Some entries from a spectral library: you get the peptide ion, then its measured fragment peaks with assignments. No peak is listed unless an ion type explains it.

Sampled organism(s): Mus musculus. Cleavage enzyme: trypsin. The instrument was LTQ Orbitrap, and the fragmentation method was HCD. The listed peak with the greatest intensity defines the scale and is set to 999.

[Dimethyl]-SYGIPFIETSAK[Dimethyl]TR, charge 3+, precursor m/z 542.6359
120.080 241 imm F
136.075 141 imm Y
158.092 120 y1-NH3
175.119 692 y1
336.154 245 b3
449.240 150 b4
540.804 189 y9^2+
589.332 999 y10^2+
691.411 208 y6
693.367 104 b6
755.919 178 y13^2+
820.455 439 y7
933.539 311 y8
1080.606 187 y9
1177.657 499 y10
Reliability: strong, 90%

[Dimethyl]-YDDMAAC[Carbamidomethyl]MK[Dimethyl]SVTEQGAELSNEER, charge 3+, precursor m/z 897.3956
164.107 999 a1
175.119 88 y1
304.161 98 y2
362.101 51 int DDM
422.155 66 b3
433.138 55 int DDMA
634.283 49 y5
747.354 63 y6
852.922 22 y15^2+
876.401 31 y7
918.456 25 y16^2+
947.445 28 y8
998.454 24 y17^2+
1004.472 77 y9
1115.506 22 y10-NH3
1132.520 47 y10
1135.010 31 y20^2+
1192.542 33 y21^2+
1241.549 25 y22-NH3^2+
1250.063 68 y22^2+
1261.580 40 y11
1362.607 94 y12
1461.685 27 y13
1548.722 88 y14
1704.848 22 y15
1705.864 36 y15 iso1
Reliability: strong, 90%